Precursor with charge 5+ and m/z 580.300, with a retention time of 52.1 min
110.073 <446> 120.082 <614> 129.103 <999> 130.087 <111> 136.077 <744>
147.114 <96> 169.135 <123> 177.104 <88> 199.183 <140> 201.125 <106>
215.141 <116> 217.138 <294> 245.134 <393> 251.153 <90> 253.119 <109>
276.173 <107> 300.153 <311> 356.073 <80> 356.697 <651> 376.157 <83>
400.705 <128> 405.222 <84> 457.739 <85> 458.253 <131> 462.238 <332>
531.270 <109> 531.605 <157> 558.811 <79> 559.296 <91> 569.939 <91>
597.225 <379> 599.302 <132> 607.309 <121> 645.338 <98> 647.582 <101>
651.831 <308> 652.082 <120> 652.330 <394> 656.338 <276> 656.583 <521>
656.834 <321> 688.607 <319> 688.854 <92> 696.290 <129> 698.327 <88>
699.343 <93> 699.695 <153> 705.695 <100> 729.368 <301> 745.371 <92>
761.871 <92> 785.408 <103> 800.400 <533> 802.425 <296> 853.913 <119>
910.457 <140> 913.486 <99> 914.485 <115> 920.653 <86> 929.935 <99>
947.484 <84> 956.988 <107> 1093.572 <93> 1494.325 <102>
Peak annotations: 147.114 y1 | 462.238 y3 | 599.302 y4 | 300.153 y4^2+ | 356.697 y5^2+ | 531.270 y13^3+ | 853.913 y14^2+ | 910.457 y15^2+ | 607.309 y15^3+ | 276.173 b2 | 405.222 b3 | 802.425 b6 | 729.368 b18^3+ | 129.103 y1-H2O | 130.087 y1-NH3 | 785.408 b6-NH3 | 947.484 b7-H2O | 645.338 b10-NH3^2+ | 688.854 b11-NH3^2+ | 110.073 imm(H) | 120.082 imm(F) | 136.077 imm(Y) | 531.605 y13^3+ isotope
Suggested sequence: FKEFIHYLLDSHRPVGMDIHWEK
P(correct): 90%
Formula: C136H197N35O34S | Explained intensity: 47% | Protein match: Carbohydrate sulfotransferase 9 (CHST9, Q7L1S5) | Species: Homo sapiens | Neutral mass: 2896.464 Da | Stretches of unproven order: F1-K2, F4-H6, Y7-L8, S11-D18, W21-E22

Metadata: Organism: Homo sapiens. Protease for the digest: trypsin. Precursors were fragmented using HCD.